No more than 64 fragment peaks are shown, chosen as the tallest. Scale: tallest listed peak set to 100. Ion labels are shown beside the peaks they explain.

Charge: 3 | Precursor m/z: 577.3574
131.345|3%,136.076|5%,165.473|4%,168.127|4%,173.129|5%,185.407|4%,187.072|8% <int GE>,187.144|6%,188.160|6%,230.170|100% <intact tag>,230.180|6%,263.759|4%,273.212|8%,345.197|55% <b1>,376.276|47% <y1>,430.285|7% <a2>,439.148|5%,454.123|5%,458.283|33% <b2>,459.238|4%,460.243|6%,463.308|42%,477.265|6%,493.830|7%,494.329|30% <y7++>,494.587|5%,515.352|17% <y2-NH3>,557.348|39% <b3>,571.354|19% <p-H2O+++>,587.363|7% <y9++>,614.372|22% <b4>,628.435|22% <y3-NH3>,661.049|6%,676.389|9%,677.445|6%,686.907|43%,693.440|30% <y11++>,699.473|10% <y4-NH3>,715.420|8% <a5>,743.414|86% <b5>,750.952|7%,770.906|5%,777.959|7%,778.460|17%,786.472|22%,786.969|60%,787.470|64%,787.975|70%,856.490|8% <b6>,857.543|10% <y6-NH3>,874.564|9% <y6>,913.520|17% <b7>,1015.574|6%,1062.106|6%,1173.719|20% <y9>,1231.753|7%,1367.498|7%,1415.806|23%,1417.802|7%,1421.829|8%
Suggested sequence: [TMT6plex]-DLVGELGTALRK[TMT6plex] (99%)
PTMs: a TMT 6/10/11-plex tag on the N-terminus and a TMT 6/10/11-plex tag on K12
Chemical formula: C71[13C]8H138N18[15N]2O22
Precursor error: +0.0 ppm
Matched intensity: 54%
Backbone bonds with an ion: 8 of 11
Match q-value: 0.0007
Measured neutral mass: 1729.050 Da
Residues the ladder does not order: T8-R11

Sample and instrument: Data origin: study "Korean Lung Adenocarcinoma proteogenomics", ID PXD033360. Organism: Homo sapiens. The sample: material: lung tissue; clinical group: never-smoker lung adenocarcinoma without EGFR or ALK alteration; extract: tryptic peptides, high-pH reversed-phase fraction, global proteome; fraction: 12. The proteins were cleaved with trypsin. Instrument = Q Exactive; fragmentation = HCD.